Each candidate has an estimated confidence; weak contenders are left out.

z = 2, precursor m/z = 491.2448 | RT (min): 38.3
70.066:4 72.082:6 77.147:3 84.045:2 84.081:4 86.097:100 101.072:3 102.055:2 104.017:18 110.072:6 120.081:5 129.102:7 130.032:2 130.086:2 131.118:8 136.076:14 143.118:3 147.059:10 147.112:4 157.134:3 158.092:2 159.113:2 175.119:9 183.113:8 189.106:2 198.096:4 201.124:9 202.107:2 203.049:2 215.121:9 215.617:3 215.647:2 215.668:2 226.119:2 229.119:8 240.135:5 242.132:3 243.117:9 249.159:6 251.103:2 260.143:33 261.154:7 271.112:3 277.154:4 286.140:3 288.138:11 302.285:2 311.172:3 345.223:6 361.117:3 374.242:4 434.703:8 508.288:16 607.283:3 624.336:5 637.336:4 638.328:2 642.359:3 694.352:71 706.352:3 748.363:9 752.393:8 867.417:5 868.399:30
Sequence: LC[Propionamide]GEYGLR - strong, 90%
Theoretical neutral mass: 980.4750 Da; Mass error: +0.1 ppm; Matched intensity: 57%; Protein: Uncharacterized protein (Esi_0000_0368, D8LBC1); Neutral mass: 980.475 Da; Residues whose order the peaks leave open: G6-L7
Annotated peaks: 84.045 -> imm. E-H2O | 86.097 -> imm. L/I | 102.055 -> imm. E | 136.076 -> imm. Y | 158.092 -> y1-NH3 | 175.119 -> y1 | 260.143 -> a2 | 288.138 -> b2 | 345.223 -> y3 | 361.117 -> internal-C[Propionamide]GE | 434.703 -> y7++ | 508.288 -> y4 | 637.336 -> y5 | 694.352 -> y6 | 868.399 -> y7

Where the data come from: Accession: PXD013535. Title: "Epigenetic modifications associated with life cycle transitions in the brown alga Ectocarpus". The biological material was derived from Ectocarpus siliculosus. Recorded for this sample: strain: Ec32; material: histones from isolated nuclei; extract: acid-extracted histones, SDS-PAGE gel band, protease digest. Digestion: trypsin. The measurements used Q Exactive HF-X as the mass spectrometer and HCD for fragmentation.